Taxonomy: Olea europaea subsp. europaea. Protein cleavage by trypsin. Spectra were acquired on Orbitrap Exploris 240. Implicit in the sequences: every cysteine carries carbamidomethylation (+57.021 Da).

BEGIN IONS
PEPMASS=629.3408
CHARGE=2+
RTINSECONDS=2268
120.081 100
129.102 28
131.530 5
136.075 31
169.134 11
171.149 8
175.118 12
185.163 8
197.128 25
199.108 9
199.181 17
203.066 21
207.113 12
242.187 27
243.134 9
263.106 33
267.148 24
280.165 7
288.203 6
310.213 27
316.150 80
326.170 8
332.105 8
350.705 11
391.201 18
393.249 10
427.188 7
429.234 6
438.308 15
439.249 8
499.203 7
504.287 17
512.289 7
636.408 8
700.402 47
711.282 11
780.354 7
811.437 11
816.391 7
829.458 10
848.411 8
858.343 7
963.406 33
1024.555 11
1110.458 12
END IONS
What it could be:
- SDLIEPVIKPM(+15.99) [95%]
Mods: oxidation on M11; Chemical formula: C56H96N12O18S; Calculated mass: 1256.6686 Da; Precursor error: -1.3 ppm; Explained intensity: 41%; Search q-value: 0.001
Peak annotations:
199.108 → y2-64
203.066 → b2
263.106 → y2
310.213 → int PVI
316.150 → b3
326.170 → int EPV
350.705 → y6^2+
391.201 → y3
429.234 → b4
438.308 → int PVIK
504.287 → y4
636.408 → y6-64
700.402 → y6
811.437 → y7-18
829.458 → y7